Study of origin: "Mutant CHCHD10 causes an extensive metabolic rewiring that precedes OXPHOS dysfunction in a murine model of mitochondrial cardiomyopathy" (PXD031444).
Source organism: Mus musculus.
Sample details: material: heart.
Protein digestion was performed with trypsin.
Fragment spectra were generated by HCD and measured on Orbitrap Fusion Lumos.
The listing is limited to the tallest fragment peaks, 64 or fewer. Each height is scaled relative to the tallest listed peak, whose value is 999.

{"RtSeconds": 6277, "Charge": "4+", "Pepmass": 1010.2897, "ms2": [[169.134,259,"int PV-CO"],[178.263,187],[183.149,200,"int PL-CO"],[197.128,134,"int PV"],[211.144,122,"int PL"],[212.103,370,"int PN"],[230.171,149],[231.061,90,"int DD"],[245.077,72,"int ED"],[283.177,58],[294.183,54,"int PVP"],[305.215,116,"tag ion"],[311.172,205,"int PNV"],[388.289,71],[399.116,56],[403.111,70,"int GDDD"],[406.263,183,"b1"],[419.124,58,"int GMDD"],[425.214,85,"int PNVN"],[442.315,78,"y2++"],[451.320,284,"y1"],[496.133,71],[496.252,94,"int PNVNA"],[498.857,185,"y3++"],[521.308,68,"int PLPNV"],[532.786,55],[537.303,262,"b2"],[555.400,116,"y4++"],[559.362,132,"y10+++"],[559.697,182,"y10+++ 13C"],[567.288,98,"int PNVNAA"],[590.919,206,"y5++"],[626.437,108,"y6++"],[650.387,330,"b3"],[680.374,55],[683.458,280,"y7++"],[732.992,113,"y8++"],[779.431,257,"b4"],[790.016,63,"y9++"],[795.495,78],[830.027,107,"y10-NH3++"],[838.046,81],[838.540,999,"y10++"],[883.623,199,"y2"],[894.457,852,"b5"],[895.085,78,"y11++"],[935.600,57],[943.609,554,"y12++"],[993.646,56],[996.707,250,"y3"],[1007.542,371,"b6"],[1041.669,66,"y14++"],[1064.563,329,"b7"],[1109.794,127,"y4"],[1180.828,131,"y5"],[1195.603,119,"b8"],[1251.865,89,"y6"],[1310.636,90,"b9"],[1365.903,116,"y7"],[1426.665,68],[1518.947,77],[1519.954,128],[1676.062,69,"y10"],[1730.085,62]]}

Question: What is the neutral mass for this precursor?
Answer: Evaluating 4 × (m/z − 1.00728) gives 4037.130 Da.

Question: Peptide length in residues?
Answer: 29 residues.

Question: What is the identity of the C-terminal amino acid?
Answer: Lysine, i.e. K.

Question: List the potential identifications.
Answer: (tmtpro)-TMLEDLGMDDEGDDDPVPLPNVNAAILK(tmtpro)K(tmtpro) (98%)

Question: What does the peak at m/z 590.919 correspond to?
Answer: Peak at m/z 590.919, assigned y5++: the last 5 residues (AILKK), charge 2+.